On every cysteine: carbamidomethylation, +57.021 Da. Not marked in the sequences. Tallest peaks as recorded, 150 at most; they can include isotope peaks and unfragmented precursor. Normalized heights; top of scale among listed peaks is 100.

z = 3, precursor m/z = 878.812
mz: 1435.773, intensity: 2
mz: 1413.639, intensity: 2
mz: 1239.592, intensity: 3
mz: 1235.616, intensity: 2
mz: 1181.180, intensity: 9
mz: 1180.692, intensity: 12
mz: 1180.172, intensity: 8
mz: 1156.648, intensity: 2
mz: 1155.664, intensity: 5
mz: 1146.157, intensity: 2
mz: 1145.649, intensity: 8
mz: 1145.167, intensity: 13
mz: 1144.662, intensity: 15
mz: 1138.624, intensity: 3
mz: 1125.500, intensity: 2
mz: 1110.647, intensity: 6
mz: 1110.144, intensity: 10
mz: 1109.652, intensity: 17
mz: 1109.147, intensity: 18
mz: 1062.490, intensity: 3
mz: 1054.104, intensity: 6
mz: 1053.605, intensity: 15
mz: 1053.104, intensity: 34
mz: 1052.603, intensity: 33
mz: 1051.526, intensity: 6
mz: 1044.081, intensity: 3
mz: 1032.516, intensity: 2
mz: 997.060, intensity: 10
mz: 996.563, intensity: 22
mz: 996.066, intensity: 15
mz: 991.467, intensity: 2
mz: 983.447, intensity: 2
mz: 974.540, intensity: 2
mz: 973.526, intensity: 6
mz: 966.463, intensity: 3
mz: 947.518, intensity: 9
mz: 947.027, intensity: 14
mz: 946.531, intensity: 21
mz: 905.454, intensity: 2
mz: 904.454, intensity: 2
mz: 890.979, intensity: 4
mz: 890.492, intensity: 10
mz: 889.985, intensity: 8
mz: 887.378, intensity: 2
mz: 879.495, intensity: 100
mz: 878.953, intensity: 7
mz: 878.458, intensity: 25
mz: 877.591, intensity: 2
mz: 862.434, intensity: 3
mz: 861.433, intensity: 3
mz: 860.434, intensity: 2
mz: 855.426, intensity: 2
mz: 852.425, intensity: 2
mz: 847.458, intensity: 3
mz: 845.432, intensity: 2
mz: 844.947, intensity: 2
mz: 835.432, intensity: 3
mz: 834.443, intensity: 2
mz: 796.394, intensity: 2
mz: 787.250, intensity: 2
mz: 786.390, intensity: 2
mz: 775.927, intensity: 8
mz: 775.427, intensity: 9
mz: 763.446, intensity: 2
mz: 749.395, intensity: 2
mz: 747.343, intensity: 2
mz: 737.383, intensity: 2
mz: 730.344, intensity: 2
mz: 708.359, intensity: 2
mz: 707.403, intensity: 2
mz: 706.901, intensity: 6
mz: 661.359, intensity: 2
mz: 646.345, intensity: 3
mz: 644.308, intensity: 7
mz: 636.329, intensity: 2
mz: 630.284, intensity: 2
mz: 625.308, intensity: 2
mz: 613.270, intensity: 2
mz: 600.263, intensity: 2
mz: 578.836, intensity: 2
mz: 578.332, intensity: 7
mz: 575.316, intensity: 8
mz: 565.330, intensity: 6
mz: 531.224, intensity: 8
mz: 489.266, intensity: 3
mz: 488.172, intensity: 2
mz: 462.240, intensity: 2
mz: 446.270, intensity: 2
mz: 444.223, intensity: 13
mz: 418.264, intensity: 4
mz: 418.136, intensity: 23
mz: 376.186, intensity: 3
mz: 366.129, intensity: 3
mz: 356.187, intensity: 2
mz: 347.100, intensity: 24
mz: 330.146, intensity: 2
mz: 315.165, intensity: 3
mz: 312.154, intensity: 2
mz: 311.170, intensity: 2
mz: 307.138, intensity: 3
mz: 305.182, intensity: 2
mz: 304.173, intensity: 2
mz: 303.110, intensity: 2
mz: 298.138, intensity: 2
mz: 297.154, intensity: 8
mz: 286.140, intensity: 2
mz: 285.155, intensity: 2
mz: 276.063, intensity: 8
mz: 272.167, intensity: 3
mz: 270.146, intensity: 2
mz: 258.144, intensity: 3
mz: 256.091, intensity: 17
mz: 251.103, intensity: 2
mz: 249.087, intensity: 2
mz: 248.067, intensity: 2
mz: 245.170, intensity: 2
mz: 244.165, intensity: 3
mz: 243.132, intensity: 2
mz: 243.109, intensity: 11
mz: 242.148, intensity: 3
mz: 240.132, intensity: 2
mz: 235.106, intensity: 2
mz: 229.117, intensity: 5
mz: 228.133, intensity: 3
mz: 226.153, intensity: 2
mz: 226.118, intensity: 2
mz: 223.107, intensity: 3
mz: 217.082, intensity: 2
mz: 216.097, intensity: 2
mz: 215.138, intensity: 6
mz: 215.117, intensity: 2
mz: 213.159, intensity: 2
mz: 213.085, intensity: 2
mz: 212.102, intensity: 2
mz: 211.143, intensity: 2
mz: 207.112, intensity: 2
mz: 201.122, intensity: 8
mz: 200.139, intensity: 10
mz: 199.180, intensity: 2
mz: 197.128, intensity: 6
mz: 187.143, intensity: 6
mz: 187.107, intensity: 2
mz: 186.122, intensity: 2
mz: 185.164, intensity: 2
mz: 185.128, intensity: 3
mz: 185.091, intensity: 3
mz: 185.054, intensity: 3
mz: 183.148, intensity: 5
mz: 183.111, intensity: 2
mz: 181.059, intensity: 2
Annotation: 1053.104 is y19++ M+1; 1052.603 is y19++; 347.100 is b3; 418.136 is b4; 996.563 is y18++ M+1; 946.531 is y17++; 1109.147 is y20++; 1109.652 is y20++ M+1; 996.066 is y18++; 1053.605 is y19++ M+2; 1144.662 is y21++; 947.027 is y17++ M+1; 1145.167 is y21++ M+1; 997.060 is y18++ M+2; 890.492 is y16++ M+1; 1110.144 is y20++ M+2; 775.427 is y14++; 1180.172 is y22++; 276.063 is b2; 531.224 is b5; 889.985 is y16++; 775.927 is y14++ M+1; 201.122 is internal-SL; 644.308 is b6; 578.332 is y10++; 1110.647 is y20++ M+3; 706.901 is y13++; 565.330 is internal-PPLVSA; 215.138 is internal-LT; 187.143 is internal-LT-CO; 1054.104 is y19++ M+3; 197.128 is internal-LT-H2O; 1155.664 is y10; 183.148 is internal-LP-CO; 258.144 is internal-GSL; 272.167 is y2; 1138.624 is y10-NH3; 1044.081 is y19-NH3++; 185.128 is internal-AI; 749.395 is y6; 211.143 is internal-LP; 213.159 is internal-LV; 303.110 is internal-CAA; 578.836 is y10++ M+1; 183.111 is internal-SL-H2O; 207.112 is internal-AY-CO; 763.446 is y21+++; 248.067 is a2; 187.107 is internal-VS; 707.403 is y13++ M+1; 235.106 is internal-AY; 240.132 is internal-GSL-H2O; 185.164 is internal-LV-CO
Assignment: DCAAILVLTQHGSLPPLVSAYRPR
Confidence: very high, 99%
Modifications: only the fixed ones
Monoisotopic mass: 2633.4112 Da
Cleavages seen: 12 of 23
Source protein: Pyruvate kinase (PTTT1_LOCUS31943, A0A8J9S9Q3)
Residues: 102-125
Taxon: Phaeodactylum tricornutum
Stretches of unproven order: D1-C2, T9-Q10, G12-L14, P15-V18, S19-R22, P23-R24

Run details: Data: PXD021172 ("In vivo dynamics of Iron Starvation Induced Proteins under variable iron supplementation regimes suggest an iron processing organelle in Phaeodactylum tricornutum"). The sample under study is from Phaeodactylum tricornutum. Conditions of this sample: material: cells. The digestion used trypsin. The experiment used Q Exactive Plus as its mass spectrometer.